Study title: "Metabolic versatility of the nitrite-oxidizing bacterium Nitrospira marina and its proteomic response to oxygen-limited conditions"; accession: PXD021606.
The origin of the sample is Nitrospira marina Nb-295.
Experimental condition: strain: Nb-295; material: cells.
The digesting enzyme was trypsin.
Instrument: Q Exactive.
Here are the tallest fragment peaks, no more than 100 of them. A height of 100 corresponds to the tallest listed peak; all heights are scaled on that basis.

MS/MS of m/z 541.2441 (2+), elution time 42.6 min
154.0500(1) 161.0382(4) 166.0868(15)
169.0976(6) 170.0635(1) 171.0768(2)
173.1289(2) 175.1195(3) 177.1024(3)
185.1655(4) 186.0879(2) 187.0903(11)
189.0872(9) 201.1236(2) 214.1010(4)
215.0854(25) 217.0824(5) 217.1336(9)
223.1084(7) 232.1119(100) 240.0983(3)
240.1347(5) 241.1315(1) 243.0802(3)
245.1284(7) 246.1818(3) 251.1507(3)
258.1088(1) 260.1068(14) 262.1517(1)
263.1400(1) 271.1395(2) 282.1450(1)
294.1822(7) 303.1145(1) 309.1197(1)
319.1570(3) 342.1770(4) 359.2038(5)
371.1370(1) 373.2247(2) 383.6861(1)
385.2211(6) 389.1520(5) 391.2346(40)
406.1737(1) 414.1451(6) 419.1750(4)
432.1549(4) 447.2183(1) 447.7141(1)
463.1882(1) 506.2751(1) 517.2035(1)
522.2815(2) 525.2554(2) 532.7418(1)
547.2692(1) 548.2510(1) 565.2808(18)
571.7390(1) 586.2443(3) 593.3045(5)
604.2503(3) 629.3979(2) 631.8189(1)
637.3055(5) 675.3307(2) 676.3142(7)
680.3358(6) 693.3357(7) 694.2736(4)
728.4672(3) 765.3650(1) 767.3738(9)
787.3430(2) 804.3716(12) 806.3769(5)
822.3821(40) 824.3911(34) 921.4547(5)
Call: C(cam)VEQC(pam)PFK
P(correct): 90%
Molecular formula: C46H72N12O14S2; Calculated mass: 1080.4732 Da; Mass error: +0.4 ppm; Share of listed intensity explained: 55%; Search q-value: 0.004; Observed mass: 1080.474 Da; Order not fixed by the main ion series: F7-K8
Matched peaks:
294.1822 y(2)
391.2346 y(3)
565.2808 y(4)
693.3357 y(5)
822.3821 y(6)
921.4547 y(7)
260.1068 b(2)
389.1520 b(3)
517.2035 b(4)
373.2247 y(3)-H2O
547.2692 y(4)-H2O
548.2510 y(4)-NH3
676.3142 y(5)-NH3
804.3716 y(6)-H2O
371.1370 b(3)-H2O
232.1119 a(2)
217.1336 internal PF-CO
240.0983 internal EQ-H2O
245.1284 internal PF
258.1088 internal EQ
303.1145 internal QC(pam)
414.1451 internal EQC(pam)-H2O
419.1750 internal C(pam)PF
432.1549 internal EQC(pam)